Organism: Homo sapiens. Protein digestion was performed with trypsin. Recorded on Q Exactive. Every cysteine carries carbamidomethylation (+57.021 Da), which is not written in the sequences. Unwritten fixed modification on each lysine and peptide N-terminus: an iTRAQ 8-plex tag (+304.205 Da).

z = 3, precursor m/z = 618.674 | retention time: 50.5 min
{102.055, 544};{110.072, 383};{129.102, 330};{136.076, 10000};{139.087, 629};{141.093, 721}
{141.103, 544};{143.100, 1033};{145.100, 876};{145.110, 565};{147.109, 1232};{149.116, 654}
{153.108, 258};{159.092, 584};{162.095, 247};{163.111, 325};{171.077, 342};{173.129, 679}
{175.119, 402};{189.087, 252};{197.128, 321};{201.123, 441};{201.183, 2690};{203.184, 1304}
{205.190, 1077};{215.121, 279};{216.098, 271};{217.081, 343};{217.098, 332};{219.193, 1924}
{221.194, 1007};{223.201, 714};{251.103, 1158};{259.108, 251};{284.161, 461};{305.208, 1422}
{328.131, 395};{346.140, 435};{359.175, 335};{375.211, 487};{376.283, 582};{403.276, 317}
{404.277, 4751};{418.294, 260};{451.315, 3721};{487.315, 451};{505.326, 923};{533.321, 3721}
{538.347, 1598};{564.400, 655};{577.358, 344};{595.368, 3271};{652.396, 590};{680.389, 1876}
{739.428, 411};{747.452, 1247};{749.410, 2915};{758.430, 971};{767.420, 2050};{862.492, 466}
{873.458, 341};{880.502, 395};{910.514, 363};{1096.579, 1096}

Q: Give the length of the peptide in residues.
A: 11 residues in total.

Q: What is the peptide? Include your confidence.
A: VEFSLTDYGSK
Confidence: near certain, 99%

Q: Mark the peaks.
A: Imm-E (102.055), Imm-Y (136.076), internal-SL-CO (173.129), internal-TD-CO (189.087), internal-SL (201.123), internal-TD (217.081), cleaved tag (305.208), a1 (376.283), b1 (404.277), y1 (451.315), a2 (505.326), b2 (533.321), y2 (538.347), y3-H2O (577.358), y3 (595.368), a3 (652.396), b3 (680.389), a4 (739.428), b4-H2O (749.410), y4 (758.430), b4 (767.420), b5-H2O (862.492), y5 (873.458), b5 (880.502), b7 (1096.579)